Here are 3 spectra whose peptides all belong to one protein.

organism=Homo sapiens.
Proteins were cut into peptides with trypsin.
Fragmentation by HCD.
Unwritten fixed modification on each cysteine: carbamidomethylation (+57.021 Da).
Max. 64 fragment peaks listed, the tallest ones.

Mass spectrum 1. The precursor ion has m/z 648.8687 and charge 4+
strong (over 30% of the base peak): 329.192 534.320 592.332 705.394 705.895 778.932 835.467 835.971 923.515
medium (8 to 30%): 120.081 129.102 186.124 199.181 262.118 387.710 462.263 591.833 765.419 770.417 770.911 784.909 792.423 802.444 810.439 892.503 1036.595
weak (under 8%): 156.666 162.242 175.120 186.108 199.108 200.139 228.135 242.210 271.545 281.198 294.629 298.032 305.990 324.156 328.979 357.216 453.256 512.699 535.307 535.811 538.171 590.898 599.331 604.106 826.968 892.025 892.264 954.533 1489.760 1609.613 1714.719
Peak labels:
y(1) +R: 175.120
y(3) +GP: 329.192
y(5) +RN: 599.331
y(8) +LEI: 954.533
y(9)++ +L: 534.320
y(10)++ +D: 591.833
y(12)++ +NI: 705.394
y(13)++ +F: 778.932
y(14)++ +I: 835.467
y(15)++ +L: 892.025
y(20)+++: 765.419
b(2) +GK: 186.124
b(8): 810.439
b(9) +L: 923.515
b(9)++: 462.263
b(10) +I: 1036.595
b(11)++ +F: 592.332
b(13)++ +NI: 705.895
y(13)-NH3++: 770.417
y(14)-NH3++: 826.968
b(3)-H2O: 281.198
b(8)-H2O: 792.423
b(9)-H2O++: 453.256
int(NI-CO): 200.139
int(NI): 228.135
int(FN): 262.118
int(PPE): 324.156
Imm-F: 120.081
y(14)++ isotope: 835.971
Candidates, best first:
1. GKIPPESTLIFNIDLLEIRNGPR: high

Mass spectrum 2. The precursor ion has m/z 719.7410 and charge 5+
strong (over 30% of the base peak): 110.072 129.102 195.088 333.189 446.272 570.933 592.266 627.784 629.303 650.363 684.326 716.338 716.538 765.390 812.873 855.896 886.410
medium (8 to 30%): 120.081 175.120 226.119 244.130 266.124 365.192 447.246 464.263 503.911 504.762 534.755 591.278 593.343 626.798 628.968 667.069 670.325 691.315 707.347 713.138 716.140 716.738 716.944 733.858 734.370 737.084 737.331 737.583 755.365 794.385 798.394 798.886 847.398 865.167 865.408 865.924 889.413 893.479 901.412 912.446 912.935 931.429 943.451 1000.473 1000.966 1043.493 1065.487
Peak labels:
y(1) +R: 175.120
y(3) +SA: 333.189
y(4) +I: 446.272
y(5) +F: 593.343
y(6) +G: 650.363
y(7) +D: 765.390
y(8) +K: 893.479
y(8)++: 447.246
y(9)++ +D: 504.762
y(11)++ +DE: 626.798
y(12)++ +E: 691.315
y(13)++ +K: 755.365
y(13)+++: 503.911
y(14)++ +D: 812.873
y(15)++ +F: 886.410
y(15)+++: 591.278
y(16)+++ +I: 628.968
y(17)++ +D: 1000.473
b(2) +HG: 195.088
b(3) +A: 266.124
b(4) +V: 365.192
b(5) +V: 464.263
b(7) +NE: 707.347
b(8) +S: 794.385
b(9) +H: 931.429
b(10)++ +H: 534.755
b(11)++ +D: 592.266
b(12)++ +A: 627.784
b(13)++ +L: 684.326
b(14)++ +V: 733.858
b(15)++ +E: 798.394
b(16)++ +D: 855.896
b(16)+++: 570.933
b(17)++ +I: 912.446
b(19)++ +FD: 1043.493
b(24)+++: 901.412
b(16)-NH3++: 847.398
precursor-H2O^5: 716.140
precursor-NH3^5: 716.338
int(DK): 244.130
Imm-H: 110.072
Imm-F: 120.081
y(16)+++ isotope: 629.303
precursor-NH3^5 isotope: 716.538
precursor-NH3^5 2nd isotope: 716.738
precursor-NH3^5 3rd isotope: 716.944
y(17)++ isotope: 1000.966
Candidates, best first:
1. HGAVVNESHHDALVEDIFDKEDEDKDGFISAR: high

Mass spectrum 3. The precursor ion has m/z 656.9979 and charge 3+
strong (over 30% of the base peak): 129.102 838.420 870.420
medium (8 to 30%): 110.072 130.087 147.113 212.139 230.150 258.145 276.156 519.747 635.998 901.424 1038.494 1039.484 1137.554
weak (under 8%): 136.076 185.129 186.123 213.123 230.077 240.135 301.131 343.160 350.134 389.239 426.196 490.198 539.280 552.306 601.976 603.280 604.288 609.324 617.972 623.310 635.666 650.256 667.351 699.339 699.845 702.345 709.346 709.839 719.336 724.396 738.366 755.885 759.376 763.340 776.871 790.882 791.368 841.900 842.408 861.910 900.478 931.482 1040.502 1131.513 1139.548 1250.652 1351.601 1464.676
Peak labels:
y(1) +K: 147.113
y(2) +E: 276.156
y(3) +L: 389.239
y(4) +Y: 552.306
y(5) +G: 609.324
y(6) +E: 738.366
y(7) +Y: 901.424
y(8) +H: 1038.494
y(8)++: 519.747
y(9) +V: 1137.554
y(10) +L: 1250.652
y(11)++ +M(ox): 699.339
y(12)++ +L: 755.885
y(14)++ +GD: 841.900
y(15)++ +G: 870.420
y(16)+++ +K: 623.310
b(2) +TK: 230.150
b(7): 719.336
b(9) +LV: 931.482
b(13)++: 709.346
b(14)++ +Y: 790.882
y(1)-H2O: 129.102
y(1)-NH3: 130.087
y(2)-H2O: 258.145
y(15)-NH3++: 861.910
b(2)-H2O: 212.139
b(2)-NH3: 213.123
b(15)-H2O++: 838.420
precursor-CH4SO+++: 635.666
int(KG): 186.123
int(GGD): 230.077
int(HY): 301.131
int(GGDL): 343.160
int(YEG): 350.134
Imm-H: 110.072
Imm-Y: 136.076
precursor-CH4SO+++ isotope: 635.998
Candidates, best first:
1. TKGGDLM(ox)LVHYEGYLEK: high

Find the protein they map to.
Peptidyl-prolyl cis-trans isomerase FKBP14 (FKBP14, Q9NWM8).

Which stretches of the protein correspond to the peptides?
TKGGDLMLVHYEGYLEK (42-58), GKIPPESTLIFNIDLLEIRNGPR (117-139), HGAVVNESHHDALVEDIFDKEDEDKDGFISAR (171-202).

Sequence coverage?
Coverage: 72 of 211 residues, 34%.